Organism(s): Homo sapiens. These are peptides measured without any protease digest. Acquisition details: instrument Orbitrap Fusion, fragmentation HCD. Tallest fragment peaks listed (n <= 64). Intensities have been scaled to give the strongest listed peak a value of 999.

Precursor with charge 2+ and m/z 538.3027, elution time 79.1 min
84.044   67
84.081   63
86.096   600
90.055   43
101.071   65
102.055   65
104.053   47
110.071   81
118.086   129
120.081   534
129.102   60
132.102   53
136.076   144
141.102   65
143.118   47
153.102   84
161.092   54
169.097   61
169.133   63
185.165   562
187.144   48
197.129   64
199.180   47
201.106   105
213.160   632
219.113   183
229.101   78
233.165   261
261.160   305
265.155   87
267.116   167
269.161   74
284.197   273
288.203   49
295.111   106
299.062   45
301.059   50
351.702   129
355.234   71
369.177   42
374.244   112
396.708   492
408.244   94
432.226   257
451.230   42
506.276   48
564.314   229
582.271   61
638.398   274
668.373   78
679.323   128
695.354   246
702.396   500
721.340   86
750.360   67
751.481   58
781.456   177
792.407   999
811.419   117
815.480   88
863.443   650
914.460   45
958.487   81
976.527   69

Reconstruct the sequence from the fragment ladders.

Neutral mass 1074.591 Da (precursor m/z 538.3027, 2+).

y fragments, read from the C-terminus, starting with one water and one proton (19.018):
y1 132.102: +113.084 = L/I
y2 288.203: +156.101 = R
y4 564.314: +276.111 = a gap (could be E + F, in either order)
y5 695.354: +131.040 = M
y6 792.407: +97.053 = P
y7 863.443: +71.036 = A
y8 976.527: +113.084 = L/I
The whole peptide (MH+) lies 99.07 above the last y ion, matching V

We read the b series from the N-terminus, starting from a proton (1.007):
b2 213.160: +212.153 = a gap (could be L/I + V, in either order)
b3 284.197: +71.037 = A

Partial sequence: VLAPM(276.111 Da)RL. Each L may be isoleucine.

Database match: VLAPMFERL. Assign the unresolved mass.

276.111: FE, 276.111 by calculation
The whole peptide comes to 1074.590 Da, against 1074.591 measured.

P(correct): 99%
Fragment assignments:
* 84.044 = Imm-E-H2O
* 86.096 = Imm-L/I
* 102.055 = Imm-E
* 104.053 = Imm-M
* 120.081 = Imm-F
* 132.102 = y1
* 141.102 = int AP-CO
* 169.097 = int AP
* 185.165 = a2
* 201.106 = int PM-CO
* 213.160 = b2
* 229.101 = int PM
* 284.197 = b3
* 288.203 = y2
* 396.708 = y6++
* 432.226 = y7++
* 564.314 = y4
* 695.354 = y5
* 792.407 = y6
* 863.443 = y7
* 976.527 = y8